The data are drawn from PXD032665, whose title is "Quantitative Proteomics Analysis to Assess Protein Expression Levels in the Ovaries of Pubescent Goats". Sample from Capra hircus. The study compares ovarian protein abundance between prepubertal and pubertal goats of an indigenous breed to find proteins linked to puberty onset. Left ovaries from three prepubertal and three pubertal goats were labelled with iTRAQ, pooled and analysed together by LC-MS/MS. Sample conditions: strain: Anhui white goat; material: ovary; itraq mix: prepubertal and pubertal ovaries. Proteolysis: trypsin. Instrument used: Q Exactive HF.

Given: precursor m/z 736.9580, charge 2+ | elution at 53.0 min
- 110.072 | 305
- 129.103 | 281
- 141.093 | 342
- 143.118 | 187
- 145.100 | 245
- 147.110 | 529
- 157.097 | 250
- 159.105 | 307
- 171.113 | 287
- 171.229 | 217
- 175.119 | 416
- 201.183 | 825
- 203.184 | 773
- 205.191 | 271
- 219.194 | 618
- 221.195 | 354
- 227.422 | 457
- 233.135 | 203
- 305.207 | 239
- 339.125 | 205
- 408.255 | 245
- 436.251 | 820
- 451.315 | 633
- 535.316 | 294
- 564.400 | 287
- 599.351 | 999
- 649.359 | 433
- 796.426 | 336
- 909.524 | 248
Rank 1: [+304.2054]-MVNFLLK[+304.2054]
How sure: 0.99
Mods: an iTRAQ 8-plex tag on the N-terminus and an iTRAQ 8-plex tag on K7 | Chemical formula: C55[13C]14H117N15[15N]2O15S | Mass error: -2.1 ppm | Explained intensity: 26% | Backbone bonds with an ion: 6 of 6
Marked peaks: {"a1": 408.26, "b1": 436.25, "y1": 451.32, "b2": 535.32, "y2": 564.40, "b3": 649.36, "b4": 796.43}